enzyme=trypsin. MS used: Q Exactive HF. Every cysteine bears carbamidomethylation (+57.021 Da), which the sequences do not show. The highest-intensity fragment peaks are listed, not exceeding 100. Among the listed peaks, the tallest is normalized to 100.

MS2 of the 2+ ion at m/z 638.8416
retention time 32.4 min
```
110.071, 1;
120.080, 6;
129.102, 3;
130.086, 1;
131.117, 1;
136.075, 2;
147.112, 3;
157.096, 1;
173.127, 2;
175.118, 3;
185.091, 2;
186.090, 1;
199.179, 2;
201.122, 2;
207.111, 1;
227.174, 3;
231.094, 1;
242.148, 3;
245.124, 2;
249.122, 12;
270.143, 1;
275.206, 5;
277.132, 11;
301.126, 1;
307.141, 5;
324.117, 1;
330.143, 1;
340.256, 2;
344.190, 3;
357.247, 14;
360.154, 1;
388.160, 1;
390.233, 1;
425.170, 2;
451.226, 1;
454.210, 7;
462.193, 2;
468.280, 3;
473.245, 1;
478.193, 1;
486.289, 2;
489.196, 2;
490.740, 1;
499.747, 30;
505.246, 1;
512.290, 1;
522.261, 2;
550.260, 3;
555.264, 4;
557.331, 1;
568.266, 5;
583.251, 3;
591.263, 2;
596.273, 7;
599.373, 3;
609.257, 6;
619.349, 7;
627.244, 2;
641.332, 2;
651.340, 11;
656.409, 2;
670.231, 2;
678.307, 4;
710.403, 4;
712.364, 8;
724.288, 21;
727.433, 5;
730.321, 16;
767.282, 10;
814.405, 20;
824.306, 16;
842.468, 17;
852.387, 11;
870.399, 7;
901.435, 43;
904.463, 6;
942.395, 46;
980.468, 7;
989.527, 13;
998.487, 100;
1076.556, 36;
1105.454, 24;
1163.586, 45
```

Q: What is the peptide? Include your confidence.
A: ISSFDQLEPLK 99%

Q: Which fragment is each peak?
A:
1163.586 → y10
1076.556 → y9
357.247 → y3
989.527 → y8
120.080 → immonium F
727.433 → y6
678.307 → b6
710.403 → y6-NH3
599.373 → y5
468.280 → y4-H2O
147.112 → y1
129.102 → y1-H2O
201.122 → b2
173.127 → a2
486.289 → y4
270.143 → b3-H2O
130.086 → y1-NH3
478.193 → SFDQ internal

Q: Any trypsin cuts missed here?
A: None were missed.

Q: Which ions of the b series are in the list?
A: b2 and b6.

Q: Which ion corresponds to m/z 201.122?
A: What appears at m/z 201.122 is b2, namely the first 2 residues (IS), charge 1+.

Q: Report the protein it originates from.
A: U2A'/phosphoprotein 32 family A C-terminal domain-containing protein (PPAR00522_LOCUS3461, A0A7S0YF82, Polytomella parva), residues 117 to 127; it is shared, with other genes numbering 1.